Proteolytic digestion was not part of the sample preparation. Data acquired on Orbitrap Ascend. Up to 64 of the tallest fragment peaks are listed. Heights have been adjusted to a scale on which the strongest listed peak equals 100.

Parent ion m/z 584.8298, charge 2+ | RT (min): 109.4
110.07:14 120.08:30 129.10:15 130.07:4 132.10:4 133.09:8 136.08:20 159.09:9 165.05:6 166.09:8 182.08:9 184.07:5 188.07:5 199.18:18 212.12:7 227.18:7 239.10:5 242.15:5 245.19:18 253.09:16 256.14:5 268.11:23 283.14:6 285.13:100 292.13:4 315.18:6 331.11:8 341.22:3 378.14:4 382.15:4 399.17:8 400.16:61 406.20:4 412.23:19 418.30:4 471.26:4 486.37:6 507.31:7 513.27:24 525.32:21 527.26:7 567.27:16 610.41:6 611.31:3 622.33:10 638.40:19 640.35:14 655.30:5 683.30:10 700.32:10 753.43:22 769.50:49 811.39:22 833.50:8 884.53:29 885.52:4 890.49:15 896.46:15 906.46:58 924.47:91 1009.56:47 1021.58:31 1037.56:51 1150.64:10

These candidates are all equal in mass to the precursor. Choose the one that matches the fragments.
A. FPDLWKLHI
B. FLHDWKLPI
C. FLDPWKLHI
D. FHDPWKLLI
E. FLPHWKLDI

Candidate D. Matched b and y fragment ions: 3 for A, 3 for B, 3 for C, 13 for D and 3 for E.

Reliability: almost certain
Fragment assignments: 110.07 (immonium H), 120.08 (immonium F), 132.10 (y1+), 159.09 (immonium W), 227.18 (y2-H2O+), 245.19 (y2+), 253.09 (HD internal), 285.13 (b2+), 315.18 (WK internal), 382.15 (b3-H2O+), 399.17 (DPW internal), 400.16 (b3+), 406.20 (b6++), 412.23 (PWK internal), 486.37 (y4+), 525.32 (PWKL internal), 527.26 (DPWK internal), 638.40 (PWKLL internal), 655.30 (a5+), 683.30 (b5+), 769.50 (y6+), 811.39 (b6+), 884.53 (y7+), 906.46 (b7-H2O+), 924.47 (b7+), 1009.56 (a8+), 1021.58 (y8+), 1037.56 (b8+)